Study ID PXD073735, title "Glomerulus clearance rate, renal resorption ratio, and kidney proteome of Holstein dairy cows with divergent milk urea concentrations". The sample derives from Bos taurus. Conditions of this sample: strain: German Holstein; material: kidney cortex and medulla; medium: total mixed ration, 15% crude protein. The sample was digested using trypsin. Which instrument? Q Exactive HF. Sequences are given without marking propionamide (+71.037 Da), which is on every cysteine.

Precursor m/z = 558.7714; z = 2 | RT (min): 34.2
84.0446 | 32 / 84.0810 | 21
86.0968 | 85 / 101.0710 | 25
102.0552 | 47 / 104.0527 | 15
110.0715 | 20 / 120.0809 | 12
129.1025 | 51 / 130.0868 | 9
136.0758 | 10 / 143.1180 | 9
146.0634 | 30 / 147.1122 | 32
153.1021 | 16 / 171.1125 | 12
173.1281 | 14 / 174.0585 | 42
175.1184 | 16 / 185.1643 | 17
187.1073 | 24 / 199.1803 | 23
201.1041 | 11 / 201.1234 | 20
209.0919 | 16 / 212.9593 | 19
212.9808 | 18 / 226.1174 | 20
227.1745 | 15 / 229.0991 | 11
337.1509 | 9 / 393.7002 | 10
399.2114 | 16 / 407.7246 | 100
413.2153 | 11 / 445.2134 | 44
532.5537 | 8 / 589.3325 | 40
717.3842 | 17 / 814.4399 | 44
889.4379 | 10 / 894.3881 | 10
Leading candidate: [+42.0106]-MEPQSQNLK
How sure: 0.99
Modified residues: acetylation on the N-terminus; Formula: C46H77N13O17S; Calculated mass: 1115.5281 Da; Cleavages seen: 5 of 8; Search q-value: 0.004; Taxon: Bos taurus; Precursor neutral mass: 1115.528 Da; Residues whose order the peaks leave open: S5-L8
Peak identities:
  84.0446 imm(E-H2O)
  84.0810 imm(K-NH3)
  86.0968 imm(L/I)
  101.0710 imm(Q)
  102.0552 imm(E)
  104.0527 imm(M)
  129.1025 y1-H2O
  130.0868 y1-NH3
  146.0634 a1
  147.1122 y1
  174.0585 b1
  226.1174 int PQ
  399.2114 y7-NH3 2+
  407.7246 y7 2+
  589.3325 y5
  717.3842 y6
  814.4399 y7